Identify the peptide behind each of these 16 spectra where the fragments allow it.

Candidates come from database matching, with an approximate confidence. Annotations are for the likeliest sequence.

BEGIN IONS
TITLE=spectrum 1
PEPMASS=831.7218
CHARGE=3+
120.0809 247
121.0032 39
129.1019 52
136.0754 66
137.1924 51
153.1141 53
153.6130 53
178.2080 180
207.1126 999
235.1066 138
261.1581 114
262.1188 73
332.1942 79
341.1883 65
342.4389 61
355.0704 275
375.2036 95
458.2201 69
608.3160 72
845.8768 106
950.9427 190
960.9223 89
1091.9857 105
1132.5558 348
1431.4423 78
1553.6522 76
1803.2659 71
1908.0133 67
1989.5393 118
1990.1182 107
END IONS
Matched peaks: y2+ at 261.1581 | y3+ at 332.1942 | y5+ at 608.3160 | y10+ at 1132.5558 | y13+ at 1553.6522 | y14++ at 845.8768 | y16++ at 950.9427 | b2+ at 235.1066 | y1-H2O+ at 129.1019 | a2+ at 207.1126 | F immonium at 120.0809
Match: SFGTTVPIHC[Carbamidomethyl]C[Carbamidomethyl]TPEQVAEFANK (confidence 90%)
PTMs: carbamidomethylation on C10 and carbamidomethylation on C11
Molecular formula: C108H165N29O35S2
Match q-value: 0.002
Specificity: one end was not made by the enzyme

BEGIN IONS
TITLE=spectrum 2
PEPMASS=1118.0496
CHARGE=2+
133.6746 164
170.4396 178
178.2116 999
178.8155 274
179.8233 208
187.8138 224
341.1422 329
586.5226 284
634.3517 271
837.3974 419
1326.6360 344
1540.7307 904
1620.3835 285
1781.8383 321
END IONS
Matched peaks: y7+ at 837.3974 | y11+ at 1326.6360 | y13+ at 1540.7307 | y15+ at 1781.8383 | b4+ at 341.1422
Match: N[Deamidated]GPALLQDVNFLDEISAFDR (confidence 70%)

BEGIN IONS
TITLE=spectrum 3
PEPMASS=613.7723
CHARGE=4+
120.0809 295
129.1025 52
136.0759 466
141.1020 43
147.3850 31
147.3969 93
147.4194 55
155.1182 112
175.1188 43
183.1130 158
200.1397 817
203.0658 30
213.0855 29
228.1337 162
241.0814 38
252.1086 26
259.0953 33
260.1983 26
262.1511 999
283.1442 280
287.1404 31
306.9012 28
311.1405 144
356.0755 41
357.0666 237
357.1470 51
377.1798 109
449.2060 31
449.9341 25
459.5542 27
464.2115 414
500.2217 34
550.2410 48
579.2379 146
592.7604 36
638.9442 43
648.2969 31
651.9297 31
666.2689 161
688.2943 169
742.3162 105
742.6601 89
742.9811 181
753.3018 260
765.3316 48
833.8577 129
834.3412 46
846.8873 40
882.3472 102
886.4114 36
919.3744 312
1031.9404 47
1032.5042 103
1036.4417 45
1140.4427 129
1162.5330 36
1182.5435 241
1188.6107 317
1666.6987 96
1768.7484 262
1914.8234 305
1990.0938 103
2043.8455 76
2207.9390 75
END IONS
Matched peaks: y1+ at 175.1188 | y2+ at 262.1511 | y3+ at 377.1798 | y4+ at 464.2115 | y5+ at 579.2379 | y6+ at 666.2689 | y7+ at 753.3018 | y8+ at 882.3472 | y10+ at 1140.4427 | y13++ at 765.3316 | y14+ at 1666.6987 | y14++ at 833.8577 | y16+ at 1914.8234 | y16+++ at 638.9442 | y18+++ at 742.3162 | b2+ at 228.1337 | y17-H2O+ at 2043.8455 | y18-NH3+ at 2207.9390 | a2+ at 200.1397 | int SD at 203.0658 | int EE-H2O at 241.0814 | int HN at 252.1086 | int EE at 259.0953 | int YF-CO at 283.1442 | int YF at 311.1405 | F immonium at 120.0809 | Y immonium at 136.0759
Match: NLYFFTHNFKEEESSDSN[Deamidated]SR (confidence 99%)
PTMs: deamidation on N18
Molecular formula: C107H150N28O39
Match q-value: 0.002

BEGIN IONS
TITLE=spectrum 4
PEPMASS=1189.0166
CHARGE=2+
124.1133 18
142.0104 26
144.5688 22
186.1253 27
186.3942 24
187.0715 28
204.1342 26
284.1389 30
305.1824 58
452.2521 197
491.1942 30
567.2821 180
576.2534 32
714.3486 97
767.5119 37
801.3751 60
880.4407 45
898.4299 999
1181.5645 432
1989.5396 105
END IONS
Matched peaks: y2+ at 204.1342 | y3+ at 305.1824 | y4+ at 452.2521 | y5+ at 567.2821 | y6+ at 714.3486 | y7+ at 801.3751 | y8+ at 898.4299 | y10+ at 1181.5645 | b2+ at 187.0715 | y2-H2O+ at 186.1253 | int PW at 284.1389
Match: GESTDGSGVEYNPWPSFN[Deamidated]FTGK (confidence 90%)
PTMs: deamidation on N18
Molecular formula: C106H145N25O38
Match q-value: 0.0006

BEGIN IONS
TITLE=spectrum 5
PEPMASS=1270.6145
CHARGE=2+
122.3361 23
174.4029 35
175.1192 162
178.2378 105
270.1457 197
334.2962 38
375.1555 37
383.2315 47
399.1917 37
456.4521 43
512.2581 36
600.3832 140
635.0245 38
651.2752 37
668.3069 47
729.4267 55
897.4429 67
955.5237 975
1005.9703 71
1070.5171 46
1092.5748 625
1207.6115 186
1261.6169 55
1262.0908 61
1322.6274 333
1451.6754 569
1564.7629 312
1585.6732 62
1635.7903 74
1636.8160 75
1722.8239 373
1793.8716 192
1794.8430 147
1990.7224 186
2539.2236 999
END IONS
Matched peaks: y1+ at 175.1192 | y5+ at 600.3832 | y6+ at 729.4267 | y8+ at 955.5237 | y9+ at 1092.5748 | y10+ at 1207.6115 | y11+ at 1322.6274 | y12+ at 1451.6754 | y13+ at 1564.7629 | y14+ at 1635.7903 | y15+ at 1722.8239 | y16+ at 1793.8716 | y16++ at 897.4429 | b3-H2O+ at 270.1457 | b4-H2O+ at 383.2315 | p+ at 2539.2236
Match: ISSLESEASAIEDDHPEEAQLIR picked at isotope +1 (confidence 99%)
PTMs: none
Molecular formula: C106H171N29O43
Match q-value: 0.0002

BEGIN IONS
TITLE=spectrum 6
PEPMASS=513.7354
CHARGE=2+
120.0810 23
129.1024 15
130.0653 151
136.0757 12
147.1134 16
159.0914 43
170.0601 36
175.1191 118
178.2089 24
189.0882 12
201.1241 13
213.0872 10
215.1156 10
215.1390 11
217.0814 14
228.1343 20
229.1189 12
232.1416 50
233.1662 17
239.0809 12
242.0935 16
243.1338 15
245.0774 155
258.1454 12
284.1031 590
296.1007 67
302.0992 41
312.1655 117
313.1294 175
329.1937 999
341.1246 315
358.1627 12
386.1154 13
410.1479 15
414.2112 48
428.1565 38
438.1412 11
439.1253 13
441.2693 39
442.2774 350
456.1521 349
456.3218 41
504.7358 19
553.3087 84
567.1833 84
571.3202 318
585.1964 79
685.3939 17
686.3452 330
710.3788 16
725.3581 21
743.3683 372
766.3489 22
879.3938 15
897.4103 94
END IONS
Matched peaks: y1+ at 175.1191 | y2+ at 232.1416 | y3+ at 329.1937 | y4+ at 442.2774 | y5+ at 571.3202 | y6+ at 686.3452 | y7+ at 743.3683 | b2+ at 284.1031 | b3+ at 341.1246 | b4+ at 456.1521 | b5+ at 585.1964 | y2-NH3+ at 215.1156 | y3-NH3+ at 312.1655 | y5-H2O+ at 553.3087 | y7-H2O+ at 725.3581 | b4-H2O+ at 438.1412 | b4-NH3+ at 439.1253 | b5-H2O+ at 567.1833 | a3+ at 313.1294 | a4+ at 428.1565 | p-H2O++ at 504.7358 | int EL-CO at 215.1390 | int DE-CO at 217.0814 | int EL at 243.1338 | int DE at 245.0774 | int GDE at 302.0992 | int DEL at 358.1627 | W immonium at 159.0914
Match: WN[Ammonia-loss]GDELPGR (confidence 70%)

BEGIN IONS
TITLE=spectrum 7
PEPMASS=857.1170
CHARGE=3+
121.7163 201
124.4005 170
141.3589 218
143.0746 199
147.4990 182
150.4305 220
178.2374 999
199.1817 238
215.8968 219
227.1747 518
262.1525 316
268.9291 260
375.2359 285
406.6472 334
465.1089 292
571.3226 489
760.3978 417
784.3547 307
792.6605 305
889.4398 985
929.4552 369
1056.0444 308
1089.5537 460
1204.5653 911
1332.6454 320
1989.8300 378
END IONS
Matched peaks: y2+ at 262.1525 | y3+ at 375.2359 | y6+ at 760.3978 | y7+ at 889.4398 | y9+ at 1089.5537 | y11+ at 1332.6454 | b2+ at 227.1747 | a2+ at 199.1817
Match: IIIN[Deamidated]GVESPLTVQDSLEQEQISR (confidence 90%)
PTMs: deamidation on N4
Molecular formula: C110H185N29O41

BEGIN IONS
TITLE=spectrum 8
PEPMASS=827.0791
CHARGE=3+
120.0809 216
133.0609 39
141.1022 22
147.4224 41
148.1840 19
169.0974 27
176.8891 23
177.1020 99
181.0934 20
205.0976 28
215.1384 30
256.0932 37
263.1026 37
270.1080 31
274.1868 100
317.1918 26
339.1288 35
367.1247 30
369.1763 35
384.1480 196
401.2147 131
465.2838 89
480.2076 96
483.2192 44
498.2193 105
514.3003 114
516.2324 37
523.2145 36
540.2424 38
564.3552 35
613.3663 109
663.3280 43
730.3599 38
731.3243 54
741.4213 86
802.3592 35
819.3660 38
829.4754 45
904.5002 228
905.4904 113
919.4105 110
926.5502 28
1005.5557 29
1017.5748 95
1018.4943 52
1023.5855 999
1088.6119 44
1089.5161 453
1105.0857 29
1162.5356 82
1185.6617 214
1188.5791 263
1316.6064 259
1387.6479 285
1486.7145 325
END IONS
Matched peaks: y3+ at 401.2147 | y4+ at 514.3003 | y5+ at 613.3663 | y6+ at 741.4213 | y7+ at 904.5002 | y8+ at 1017.5748 | y9+ at 1088.6119 | y10+ at 1185.6617 | b14++ at 731.3243
Match: KKVESDM[Oxidation]EGGDTPALYQVLPER picked at isotope +1 (confidence 90%)
PTMs: oxidation on M7
Molecular formula: C106H172N28O38S
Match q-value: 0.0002

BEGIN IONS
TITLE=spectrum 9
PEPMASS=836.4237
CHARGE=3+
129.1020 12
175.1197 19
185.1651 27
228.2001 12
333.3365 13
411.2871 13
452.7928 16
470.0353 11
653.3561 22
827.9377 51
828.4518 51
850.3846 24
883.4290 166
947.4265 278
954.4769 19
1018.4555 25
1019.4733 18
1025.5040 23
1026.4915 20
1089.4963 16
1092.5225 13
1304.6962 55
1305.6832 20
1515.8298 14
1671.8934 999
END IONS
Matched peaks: y1+ at 175.1197 | y7+ at 850.3846 | y8+ at 947.4265 | y9+ at 1018.4555 | y10+ at 1089.4963 | b12+ at 1304.6962 | y8-CH4SO+ at 883.4290 | y10-CH4SO+ at 1025.5040 | a2+ at 185.1651
Match: VIKPHDILDTDGIAAPGEM[Oxidation]VENR picked at isotope +1 (confidence 80%); or VIKPHDILDTDGIAAP[Oxidation]GEMVENR picked at isotope +1 (confidence 5%)
Positional isomers that this scan does not fully resolve.

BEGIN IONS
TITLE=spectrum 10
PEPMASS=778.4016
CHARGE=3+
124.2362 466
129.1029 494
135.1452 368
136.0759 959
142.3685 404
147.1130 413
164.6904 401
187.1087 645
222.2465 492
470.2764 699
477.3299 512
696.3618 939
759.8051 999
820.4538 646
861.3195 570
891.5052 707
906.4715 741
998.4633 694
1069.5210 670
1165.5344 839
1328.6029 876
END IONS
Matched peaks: y1+ at 147.1130 | y8+ at 820.4538 | y9+ at 891.5052 | b4+ at 470.2764 | b6+ at 696.3618 | b11+ at 1165.5344 | b12+ at 1328.6029 | y1-H2O+ at 129.1029 | Y immonium at 136.0759
Match: RLAEPEPGADEYLAAATVLAM[Oxidation]K picked at isotope +1 (confidence 90%)
PTMs: oxidation on M21
Molecular formula: C102H166N26O34S
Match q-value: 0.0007

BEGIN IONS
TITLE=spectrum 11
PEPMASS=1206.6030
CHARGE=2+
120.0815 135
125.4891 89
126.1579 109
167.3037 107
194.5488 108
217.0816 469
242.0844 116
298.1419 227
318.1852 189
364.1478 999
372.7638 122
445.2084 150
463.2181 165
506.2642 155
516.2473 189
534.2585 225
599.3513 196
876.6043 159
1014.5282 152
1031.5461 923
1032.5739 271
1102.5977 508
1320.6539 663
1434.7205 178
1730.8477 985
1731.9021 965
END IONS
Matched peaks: y5+ at 599.3513 | y9+ at 1031.5461 | y10+ at 1102.5977 | y12+ at 1320.6539 | y16+ at 1730.8477 | b2+ at 217.0816 | b3+ at 364.1478 | b4+ at 463.2181 | b5+ at 534.2585 | y9-NH3+ at 1014.5282 | b4-H2O+ at 445.2084 | b5-H2O+ at 516.2473 | a5+ at 506.2642 | int PEA at 298.1419 | F immonium at 120.0815
Match: SEFVAFPEALSMAPYATVQQPK picked at isotope +1 (confidence 90%)
PTMs: none
Molecular formula: C111H167N25O33S
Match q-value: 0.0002

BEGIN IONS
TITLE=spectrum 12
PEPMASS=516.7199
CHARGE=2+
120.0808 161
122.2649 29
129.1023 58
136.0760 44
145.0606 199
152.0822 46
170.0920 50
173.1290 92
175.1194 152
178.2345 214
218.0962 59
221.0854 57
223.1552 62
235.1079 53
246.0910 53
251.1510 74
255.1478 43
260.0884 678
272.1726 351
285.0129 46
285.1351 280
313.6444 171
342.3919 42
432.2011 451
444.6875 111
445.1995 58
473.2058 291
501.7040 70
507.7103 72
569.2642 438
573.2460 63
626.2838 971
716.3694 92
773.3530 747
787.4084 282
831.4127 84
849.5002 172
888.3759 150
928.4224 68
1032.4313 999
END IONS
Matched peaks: y1+ at 175.1194 | y2+ at 272.1726 | y3+ at 432.2011 | y4+ at 569.2642 | y4++ at 285.1351 | y5+ at 626.2838 | y5++ at 313.6444 | y6+ at 773.3530 | y7+ at 888.3759 | y7++ at 444.6875 | y8++ at 473.2058 | b2+ at 145.0606 | b3+ at 260.0884 | y2-NH3+ at 255.1478 | p-H2O++ at 507.7103 | p+ at 1032.4313 | F immonium at 120.0808
Match: SGDFGHC[Carbamidomethyl]PR (confidence 99%)
PTMs: carbamidomethylation on C7
Molecular formula: C42H61N15O14S
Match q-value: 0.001
Specificity: one end was not made by the enzyme

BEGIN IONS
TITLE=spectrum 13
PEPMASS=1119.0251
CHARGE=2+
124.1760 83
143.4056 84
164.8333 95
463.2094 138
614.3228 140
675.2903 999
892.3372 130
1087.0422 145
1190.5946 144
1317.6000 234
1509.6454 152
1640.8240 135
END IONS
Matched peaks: y3+ at 463.2094 | y5+ at 675.2903 | y12+ at 1509.6454 | b5+ at 614.3228 | y11-CH4SO+ at 1317.6000 | b14-H2O+ at 1640.8240
Match: KQEEVLQESLM[Oxidation]MVPDC[Carbamidomethyl]QR picked at isotope +1 (confidence 35%); or KQEEVLQESLMM[Oxidation]VPDC[Carbamidomethyl]QR picked at isotope +1 (confidence 25%)
Positional isomers that this scan does not fully resolve.

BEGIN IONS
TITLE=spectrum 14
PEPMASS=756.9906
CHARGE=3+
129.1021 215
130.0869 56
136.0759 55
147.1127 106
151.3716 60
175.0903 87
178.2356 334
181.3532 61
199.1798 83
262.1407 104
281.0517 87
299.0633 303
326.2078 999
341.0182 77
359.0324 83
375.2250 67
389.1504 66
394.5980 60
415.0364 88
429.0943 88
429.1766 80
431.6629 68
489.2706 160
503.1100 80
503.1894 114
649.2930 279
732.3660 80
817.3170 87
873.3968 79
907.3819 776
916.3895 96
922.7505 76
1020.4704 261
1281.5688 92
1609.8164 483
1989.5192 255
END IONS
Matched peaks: y1+ at 147.1127 | y2+ at 262.1407 | y3+ at 375.2250 | y5+ at 489.2706 | y6+ at 649.2930 | y8+ at 907.3819 | y9+ at 1020.4704 | y11+ at 1281.5688 | b4+ at 389.1504 | b5+ at 503.1894 | b8+ at 817.3170 | b9+ at 916.3895 | y1-H2O+ at 129.1021 | y1-NH3+ at 130.0869 | a2+ at 175.0903 | int NADQ at 429.1766
Match: MAGENADQVANM[Oxidation]IEEC[Carbamidomethyl]GGIDK picked at isotope +1 (confidence 99%)
PTMs: oxidation on M12 and carbamidomethylation on C16
Molecular formula: C89H146N26O37S3
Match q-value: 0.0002

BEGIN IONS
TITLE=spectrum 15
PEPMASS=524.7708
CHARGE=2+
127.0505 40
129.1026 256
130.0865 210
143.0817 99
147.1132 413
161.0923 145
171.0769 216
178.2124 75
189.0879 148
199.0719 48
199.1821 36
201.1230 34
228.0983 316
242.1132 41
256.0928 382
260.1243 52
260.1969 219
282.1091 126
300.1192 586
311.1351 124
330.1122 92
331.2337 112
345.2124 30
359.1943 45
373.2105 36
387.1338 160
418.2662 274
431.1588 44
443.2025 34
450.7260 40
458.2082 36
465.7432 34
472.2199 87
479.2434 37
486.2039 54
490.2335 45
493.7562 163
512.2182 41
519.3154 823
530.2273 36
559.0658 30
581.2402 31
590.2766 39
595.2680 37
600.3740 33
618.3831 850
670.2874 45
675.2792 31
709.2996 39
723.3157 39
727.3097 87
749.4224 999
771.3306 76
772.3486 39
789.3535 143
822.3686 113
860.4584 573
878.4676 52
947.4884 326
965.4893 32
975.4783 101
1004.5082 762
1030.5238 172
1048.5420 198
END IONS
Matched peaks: y1+ at 147.1132 | y2+ at 260.1969 | y3+ at 331.2337 | y4+ at 418.2662 | y5+ at 519.3154 | y6+ at 618.3831 | y7+ at 749.4224 | y8+ at 860.4584 | y9+ at 947.4884 | b2+ at 189.0879 | b3+ at 300.1192 | b4+ at 431.1588 | b5+ at 530.2273 | b8+ at 789.3535 | y1-H2O+ at 129.1026 | y1-NH3+ at 130.0865 | y6-H2O+ at 600.3740 | b2-H2O+ at 171.0769 | b3-H2O+ at 282.1091 | b5-H2O+ at 512.2182 | b8-H2O+ at 771.3306 | a2+ at 161.0923 | p+ at 1048.5420 | int SE[Dehydrated] at 199.0719 | int VT at 201.1230 | int TSA-H2O at 242.1132 | int TSA at 260.1243 | int SE[Dehydrated]M at 330.1122 | int VTSA at 359.1943 | int TSAI at 373.2105
Match: TSE[Dehydrated]MVTSAIK (confidence 70%); or T[Dehydrated]SEMVTSAIK (confidence 10%); or TS[Dehydrated]EMVTSAIK (confidence 10%)
Positional isomers that this scan does not fully resolve.

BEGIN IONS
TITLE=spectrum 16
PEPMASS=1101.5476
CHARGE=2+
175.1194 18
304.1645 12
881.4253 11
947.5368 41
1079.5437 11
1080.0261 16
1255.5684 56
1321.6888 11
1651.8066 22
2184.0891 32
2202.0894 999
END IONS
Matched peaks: y1+ at 175.1194 | y8+ at 947.5368 | y12+ at 1321.6888 | b3+ at 304.1645 | b8+ at 881.4253 | b12+ at 1255.5684 | y15-NH3+ at 1651.8066 | p+ at 2202.0894
Match: VGFMVPVEGTTDQFLVGVER and a sodium ion in place of a proton (+21.982 Da), position not fixed by the fragments (confidence 40%)

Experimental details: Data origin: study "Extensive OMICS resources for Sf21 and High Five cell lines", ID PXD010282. Species listed for the study: Spodoptera frugiperda and Trichoplusia ni. The enzyme used for digestion was trypsin. Processing: isotope clusters collapsed and converted to charge 1; other peaks left as measured.